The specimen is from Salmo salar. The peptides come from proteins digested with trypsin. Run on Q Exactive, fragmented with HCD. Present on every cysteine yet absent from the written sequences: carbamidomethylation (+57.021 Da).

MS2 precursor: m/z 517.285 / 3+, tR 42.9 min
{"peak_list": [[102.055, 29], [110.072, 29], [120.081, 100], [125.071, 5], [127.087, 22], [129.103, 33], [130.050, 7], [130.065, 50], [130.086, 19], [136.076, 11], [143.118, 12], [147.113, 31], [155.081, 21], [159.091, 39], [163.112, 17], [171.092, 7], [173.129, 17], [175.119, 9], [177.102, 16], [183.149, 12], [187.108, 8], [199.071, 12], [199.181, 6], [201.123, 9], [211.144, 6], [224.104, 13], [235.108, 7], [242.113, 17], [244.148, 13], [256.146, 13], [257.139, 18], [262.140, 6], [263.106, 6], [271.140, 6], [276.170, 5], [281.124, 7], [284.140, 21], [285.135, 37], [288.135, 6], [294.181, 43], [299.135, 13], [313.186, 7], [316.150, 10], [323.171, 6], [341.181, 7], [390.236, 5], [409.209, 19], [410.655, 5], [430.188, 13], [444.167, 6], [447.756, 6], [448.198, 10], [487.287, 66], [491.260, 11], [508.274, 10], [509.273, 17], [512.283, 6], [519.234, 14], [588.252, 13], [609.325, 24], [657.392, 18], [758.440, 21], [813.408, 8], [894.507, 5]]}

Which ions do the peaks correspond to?
147.113 (y1), 390.236 (y4), 487.287 (y5), 244.148 (y5^2), 657.392 (y7), 758.440 (y8), 155.081 (b2), 299.135 (b4), 509.273 (b6), 129.103 (y1-H2O), 130.086 (y1-NH3), 187.108 (y4-NH3^2), 512.283 (y10-H2O^2), 281.124 (b4-H2O), 491.260 (b6-H2O), 127.087 (a2), 271.140 (a4), 224.104 (internal PGS-H2O), 242.113 (internal PGS), 341.181 (internal PGSV), 159.091 (W immonium)

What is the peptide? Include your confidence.
GPGSPLPWTGLPGSVK
ID confidence: near certain, 99%
Probable second peptide in the scan: HFYASEGFTVDFK, charge 3, m/z 516.58; its peaks: 285.135 (b2), 294.181 (y2), 409.209 (y3), 448.198 (b3), 508.274 (y4), 519.234 (b4), 609.325 (y5), 813.408 (y7)